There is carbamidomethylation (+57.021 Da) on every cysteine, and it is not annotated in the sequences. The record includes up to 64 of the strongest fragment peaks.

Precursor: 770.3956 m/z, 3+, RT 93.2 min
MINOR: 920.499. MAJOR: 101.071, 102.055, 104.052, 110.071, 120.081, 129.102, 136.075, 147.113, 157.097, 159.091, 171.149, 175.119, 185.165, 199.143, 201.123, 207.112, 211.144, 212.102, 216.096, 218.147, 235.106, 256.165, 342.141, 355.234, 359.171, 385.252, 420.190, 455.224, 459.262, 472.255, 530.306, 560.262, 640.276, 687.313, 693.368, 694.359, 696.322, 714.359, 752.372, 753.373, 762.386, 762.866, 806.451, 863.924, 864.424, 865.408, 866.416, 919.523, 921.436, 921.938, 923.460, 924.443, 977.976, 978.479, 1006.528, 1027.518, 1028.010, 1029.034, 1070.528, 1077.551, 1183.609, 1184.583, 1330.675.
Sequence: GVVVIDGSTVRDFVNDEAAFAK 0.90
Modified residues: none
Elemental formula: C102H161N27O34
Monoisotopic mass: 2308.1699 Da
Precursor mass error: -2.1 ppm
Backbone bonds with an ion: 8 of 21
Measured neutral mass: 2308.165 Da
What each peak is:
* 102.055 = immonium E
* 120.081 = immonium F
* 129.102 = a2
* 147.113 = y1
* 157.097 = b2
* 201.123 = y2-NH3
* 218.147 = y2
* 256.165 = b3
* 355.234 = b4
* 863.924 = y16++
* 864.424 = y16++ iso1
* 865.408 = y8
* 921.436 = y17++
* 921.938 = y17++ iso1
* 977.976 = y18++
* 978.479 = y18++ iso1
* 1027.518 = y19++
* 1028.010 = y19++ iso1

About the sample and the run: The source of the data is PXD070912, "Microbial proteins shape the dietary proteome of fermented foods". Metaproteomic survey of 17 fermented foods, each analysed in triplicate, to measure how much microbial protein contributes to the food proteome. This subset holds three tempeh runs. Conditions of this sample: material: tempeh; extract: SDS lysate, S-Trap tryptic peptides. Digestion was done with trypsin. MS instrument: Orbitrap Exploris 480 | fragmentation: HCD.